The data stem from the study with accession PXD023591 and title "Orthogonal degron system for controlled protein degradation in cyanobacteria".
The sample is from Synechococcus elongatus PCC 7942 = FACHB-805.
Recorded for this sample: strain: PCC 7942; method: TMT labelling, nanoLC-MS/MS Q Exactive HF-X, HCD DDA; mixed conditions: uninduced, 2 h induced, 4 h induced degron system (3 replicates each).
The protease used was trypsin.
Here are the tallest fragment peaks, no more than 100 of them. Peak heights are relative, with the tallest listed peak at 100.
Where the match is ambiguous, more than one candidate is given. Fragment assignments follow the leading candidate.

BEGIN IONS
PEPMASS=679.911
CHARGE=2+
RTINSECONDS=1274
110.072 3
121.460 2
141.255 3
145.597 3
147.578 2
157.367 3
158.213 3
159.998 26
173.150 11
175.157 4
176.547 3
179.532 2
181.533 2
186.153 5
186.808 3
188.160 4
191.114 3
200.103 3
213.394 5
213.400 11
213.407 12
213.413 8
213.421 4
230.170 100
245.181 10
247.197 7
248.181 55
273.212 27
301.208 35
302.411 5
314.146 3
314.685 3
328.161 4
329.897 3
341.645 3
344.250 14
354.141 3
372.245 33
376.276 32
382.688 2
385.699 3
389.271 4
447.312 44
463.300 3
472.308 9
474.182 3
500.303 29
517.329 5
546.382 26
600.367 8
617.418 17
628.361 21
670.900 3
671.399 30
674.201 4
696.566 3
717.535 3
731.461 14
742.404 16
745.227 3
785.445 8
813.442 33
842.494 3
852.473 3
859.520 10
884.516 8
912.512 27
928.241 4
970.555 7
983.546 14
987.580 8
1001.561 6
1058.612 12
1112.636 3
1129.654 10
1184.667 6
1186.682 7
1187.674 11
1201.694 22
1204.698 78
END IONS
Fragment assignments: y1 376.28, y2 447.31, y3 546.38, y4 617.42, y5 731.46, y6 859.52, y7 987.58, y8 1058.61, b1 301.21, b2 372.25, b3 500.30, b4 628.36, b5 742.40, b6 813.44, b7 912.51, b8 983.55, y6-NH3 842.49, y7-NH3 970.56, a1 273.21, a2 344.25, a3 472.31, a4 600.37, a6 785.45, a7 884.52, parent-H2O^2+ 670.90, parent-NH3^2+ 671.40, int AQ 200.10, int QNA 314.15, int AQQ 328.16, cleaved tag 230.17
Suggested sequence: (tmt)-AAQQNAVAK(tmt) [99%]
Modified residues: a TMT 6/10/11-plex tag on the N-terminus and a TMT 6/10/11-plex tag on K9
Molecular formula: C53[13C]8H105N15[15N]2O17
Calculated monoisotopic mass: 1357.8083 Da
Matched intensity: 60%
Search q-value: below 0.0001
Protein's organism: Synechococcus elongatus
Measured neutral mass: 1357.807 Da